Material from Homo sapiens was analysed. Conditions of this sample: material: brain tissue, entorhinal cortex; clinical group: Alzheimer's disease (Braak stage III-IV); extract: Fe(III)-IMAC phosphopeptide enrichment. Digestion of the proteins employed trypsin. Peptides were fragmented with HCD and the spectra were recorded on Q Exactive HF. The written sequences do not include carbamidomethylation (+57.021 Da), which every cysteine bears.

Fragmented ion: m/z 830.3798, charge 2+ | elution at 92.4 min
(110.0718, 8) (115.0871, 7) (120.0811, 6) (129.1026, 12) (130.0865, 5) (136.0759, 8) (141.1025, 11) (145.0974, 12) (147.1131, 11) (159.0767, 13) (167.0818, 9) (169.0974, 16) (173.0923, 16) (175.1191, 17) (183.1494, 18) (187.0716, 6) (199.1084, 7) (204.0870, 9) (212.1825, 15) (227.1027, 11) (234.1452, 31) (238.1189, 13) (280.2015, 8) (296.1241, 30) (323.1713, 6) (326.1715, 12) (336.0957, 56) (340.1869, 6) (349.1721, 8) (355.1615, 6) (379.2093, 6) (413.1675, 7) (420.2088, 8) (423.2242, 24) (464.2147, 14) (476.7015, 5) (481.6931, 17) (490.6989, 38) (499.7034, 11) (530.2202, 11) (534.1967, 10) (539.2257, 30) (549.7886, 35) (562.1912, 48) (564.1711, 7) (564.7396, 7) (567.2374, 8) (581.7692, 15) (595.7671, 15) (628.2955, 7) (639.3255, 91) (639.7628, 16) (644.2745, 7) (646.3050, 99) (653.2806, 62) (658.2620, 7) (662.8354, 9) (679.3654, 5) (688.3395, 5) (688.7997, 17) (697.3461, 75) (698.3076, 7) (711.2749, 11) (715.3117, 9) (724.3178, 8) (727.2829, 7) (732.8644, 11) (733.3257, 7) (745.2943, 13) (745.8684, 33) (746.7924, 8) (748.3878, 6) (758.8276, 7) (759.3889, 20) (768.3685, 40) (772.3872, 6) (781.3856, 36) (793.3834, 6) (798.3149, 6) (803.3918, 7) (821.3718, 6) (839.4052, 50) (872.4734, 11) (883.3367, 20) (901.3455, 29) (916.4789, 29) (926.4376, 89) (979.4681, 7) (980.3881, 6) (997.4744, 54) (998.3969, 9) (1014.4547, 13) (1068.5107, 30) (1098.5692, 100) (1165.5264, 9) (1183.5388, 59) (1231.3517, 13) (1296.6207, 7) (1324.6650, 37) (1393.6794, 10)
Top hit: PAS(+79.97)PEPELLPEADSK [almost certain]
Modifications: phosphorylation on S3
Calculated mass: 1658.7440 Da
Precursor error: +0.6 ppm
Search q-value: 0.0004
Species: Homo sapiens
Neutral mass: 1658.745 Da
Residues the ladder does not order: P1-A2, P4-E5, P6-E7, P10-E11
Peak identities: 129.1026 y1-H2O+ | 130.0865 y1-NH3+ | 141.1025 a2+ | 147.1131 y1+ | 169.0974 b2+ | 234.1452 y2+ | 238.1189 b3-H3PO4+ | 336.0957 b3+ | 340.1869 internal PEL | 349.1721 y3+ | 413.1675 internal PEAD | 420.2088 y4+ | 464.2147 b5-H3PO4+ | 534.1967 a5+ | 549.7886 y10++ | 562.1912 b5+ | 628.2955 y6-H2O+ | 646.3050 y6+ | 662.8354 y12++ | 679.3654 internal PEPELL | 697.3461 y13-H3PO4++ | 732.8644 y14-H3PO4++ | 759.3889 y7+ | 781.3856 p-H3PO4++ | 803.3918 b8-H3PO4+ | 821.3718 p-H2O++ | 872.4734 y8+ | 916.4789 b9-H3PO4+ | 1014.4547 b9+ | 1098.5692 y10+ | 1324.6650 y12+ | 1393.6794 y13-H3PO4+